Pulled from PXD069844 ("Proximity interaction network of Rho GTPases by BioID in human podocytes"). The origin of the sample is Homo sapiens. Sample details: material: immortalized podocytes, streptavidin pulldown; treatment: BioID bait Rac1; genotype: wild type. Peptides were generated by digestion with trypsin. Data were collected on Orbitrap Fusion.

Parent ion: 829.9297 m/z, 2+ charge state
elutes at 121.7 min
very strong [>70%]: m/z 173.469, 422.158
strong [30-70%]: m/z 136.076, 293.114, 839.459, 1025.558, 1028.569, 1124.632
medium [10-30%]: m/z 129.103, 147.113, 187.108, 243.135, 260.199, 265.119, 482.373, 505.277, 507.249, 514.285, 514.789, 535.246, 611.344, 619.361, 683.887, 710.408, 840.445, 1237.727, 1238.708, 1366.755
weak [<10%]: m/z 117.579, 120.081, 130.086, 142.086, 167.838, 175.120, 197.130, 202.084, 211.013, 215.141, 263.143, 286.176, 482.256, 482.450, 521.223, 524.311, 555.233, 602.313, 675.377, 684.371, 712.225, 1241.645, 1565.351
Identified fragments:
147.113 y1 +K
260.199 y2 +I
524.311 y4 +TY
611.344 y5 +S
710.408 y6 +V
839.459 y7 +E
1025.558 y8 +K[Carboxymethyl]
1124.632 y9 +V
1237.727 y10 +I
619.361 y10^2
1366.755 y11 +E
683.887 y11^2
293.114 b2 +YE
422.158 b3 +E
535.246 b4 +I
129.103 y1-H2O
130.086 y1-NH3
675.377 y11-NH3^2
265.119 a2
507.249 a4
187.108 VS internal
215.141 EI-CO internal
243.135 EI internal
286.176 VK[Carboxymethyl] internal
136.076 immonium Y
Candidates, best first:
#1 YEEIVK[Carboxymethyl]EVSTYIK [favoured]